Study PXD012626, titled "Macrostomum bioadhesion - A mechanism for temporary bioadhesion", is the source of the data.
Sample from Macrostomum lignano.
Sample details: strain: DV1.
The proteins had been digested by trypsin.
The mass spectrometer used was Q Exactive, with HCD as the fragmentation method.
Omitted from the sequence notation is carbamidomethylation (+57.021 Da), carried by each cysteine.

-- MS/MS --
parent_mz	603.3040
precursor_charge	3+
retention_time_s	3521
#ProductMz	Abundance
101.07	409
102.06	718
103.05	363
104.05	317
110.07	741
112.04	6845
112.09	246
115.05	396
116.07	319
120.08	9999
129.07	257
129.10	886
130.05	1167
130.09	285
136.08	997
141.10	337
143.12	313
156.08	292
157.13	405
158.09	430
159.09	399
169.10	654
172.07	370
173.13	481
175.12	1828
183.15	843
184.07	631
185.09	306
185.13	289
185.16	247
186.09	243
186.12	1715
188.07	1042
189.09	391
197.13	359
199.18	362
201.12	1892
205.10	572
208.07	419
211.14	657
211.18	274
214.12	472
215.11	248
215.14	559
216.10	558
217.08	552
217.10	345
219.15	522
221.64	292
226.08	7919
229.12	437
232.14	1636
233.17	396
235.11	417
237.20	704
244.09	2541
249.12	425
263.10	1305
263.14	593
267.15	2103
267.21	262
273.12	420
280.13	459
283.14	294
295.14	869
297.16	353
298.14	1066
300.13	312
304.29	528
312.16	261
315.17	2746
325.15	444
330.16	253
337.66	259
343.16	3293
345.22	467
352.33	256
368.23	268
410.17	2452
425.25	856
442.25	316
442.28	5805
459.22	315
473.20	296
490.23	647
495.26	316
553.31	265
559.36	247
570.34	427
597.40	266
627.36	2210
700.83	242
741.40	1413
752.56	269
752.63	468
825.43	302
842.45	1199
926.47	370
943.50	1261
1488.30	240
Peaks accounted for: 120.08 [immonium F], 226.08 [b2-18], 442.28 [y4], 343.16 [b3], 315.17 [a3], 244.09 [b2], 410.17 [internal FFD], 627.36 [y6], 267.15 [internal FF-28], 201.12 [internal DI-28], 175.12 [y1], 186.12 [internal NV-28], 232.14 [y2], 741.40 [y7], 263.10 [internal FD], 943.50 [y9], 842.45 [y8], 130.05 [b1], 295.14 [internal FF], 425.25 [y4-17], 183.15 [internal PL-28], 102.06 [a1], 211.14 [internal PL], 490.23 [b4], 215.14 [internal IT], 216.10 [a2], 214.12 [internal NV], 345.22 [y3], 325.15 [b3-18], 229.12 [internal DI], 158.09 [y1-17], 570.34 [y5], 273.12 [internal TNG], 235.11 [internal FD-28], 101.07 [immonium Q], 172.07 [internal NG], 926.47 [y9-17], 197.13 [internal IT-18], 300.13 [internal NGQ], 825.43 [y8-17], 473.20 [b4-17], 283.14 [internal GQP], 221.64 [y4^2], 553.31 [y5-17], 312.16 [internal DIT-18], 330.16 [internal DIT], 215.11 [y2-17], 112.09 [immonium R-17], 186.09 [internal GQ]
Suggested sequence: (+42.01)-SNVFFDITTNGQPLGR
How sure: confident, 99%
Theoretical neutral mass: 1806.8901 Da
Precursor mass error: +0.1 ppm
Matched intensity: 70%